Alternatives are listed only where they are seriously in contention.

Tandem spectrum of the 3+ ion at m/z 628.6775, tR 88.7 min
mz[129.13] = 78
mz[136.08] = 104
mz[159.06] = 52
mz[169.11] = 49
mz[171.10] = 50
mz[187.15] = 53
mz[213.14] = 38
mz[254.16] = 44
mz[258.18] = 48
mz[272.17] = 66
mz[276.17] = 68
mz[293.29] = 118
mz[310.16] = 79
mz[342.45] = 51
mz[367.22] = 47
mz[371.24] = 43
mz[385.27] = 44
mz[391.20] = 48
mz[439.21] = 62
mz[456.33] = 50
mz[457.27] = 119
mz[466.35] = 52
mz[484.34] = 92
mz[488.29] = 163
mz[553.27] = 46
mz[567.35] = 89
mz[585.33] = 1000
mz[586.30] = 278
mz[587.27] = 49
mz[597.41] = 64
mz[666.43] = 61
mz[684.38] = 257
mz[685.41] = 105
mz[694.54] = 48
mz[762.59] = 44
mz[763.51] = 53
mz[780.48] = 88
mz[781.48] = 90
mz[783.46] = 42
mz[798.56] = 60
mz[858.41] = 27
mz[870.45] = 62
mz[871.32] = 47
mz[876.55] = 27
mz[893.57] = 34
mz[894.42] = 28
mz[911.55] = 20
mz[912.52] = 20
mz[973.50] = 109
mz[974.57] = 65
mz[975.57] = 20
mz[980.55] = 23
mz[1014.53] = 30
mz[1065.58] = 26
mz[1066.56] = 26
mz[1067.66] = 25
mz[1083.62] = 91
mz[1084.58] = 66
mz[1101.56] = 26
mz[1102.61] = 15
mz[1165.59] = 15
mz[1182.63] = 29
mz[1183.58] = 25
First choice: LGTLVLNSLCSVVPPDEK, firm
Modified residues: none | Formula: C83H142N20O27S | Monoisotopic mass: 1883.0074 Da | Matched intensity: 73% | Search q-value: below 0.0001 | Protein match: Unconventional myosin-X (Myo10, F8VQB6) | Residues: 1443-1460 | Taxon: Mus musculus | Measured neutral mass: 1883.011 Da | Stretches of unproven order: L1-G2, N7-S8, E17-K18
Peak labels: 129.13: y1-18; 171.10: b2; 254.16: b3-18; 258.18: y2-18; 272.17: b3; 276.17: y2; 293.29: y5^2+; 367.22: b4-18; 385.27: b4; 391.20: y3; 466.35: b5-18; 484.34: b5; 488.29: y4; 567.35: y5-18; 585.33: y5; 586.30: y5 M+1; 597.41: b6; 666.43: y6-18; 684.38: y6; 685.41: y6 M+1; 780.48: b8-18; 781.48: b8-17; 783.46: y7; 798.56: b8; 870.45: y8; 893.57: b9-18; 911.55: b9; 973.50: y9; 974.57: y9 M+1; 1014.53: b10; 1083.62: b11-18; 1101.56: b11; 1102.61: b11 M+1; 1182.63: b12-18; 1183.58: b12-18 M+1

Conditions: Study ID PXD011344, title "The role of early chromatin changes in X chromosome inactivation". Species: Mus musculus. Sample details: strain: TX1072 female embryonic stem cell line or derived clone; material: embryonic stem cell nuclear extract; extract: anti-FLAG immunoprecipitation, on-bead digest. Cleaved with trypsin. The mass spectrometer used was Orbitrap Fusion, with HCD as the fragmentation method. The fragment scans are low resolution (about ±0.5 m/z).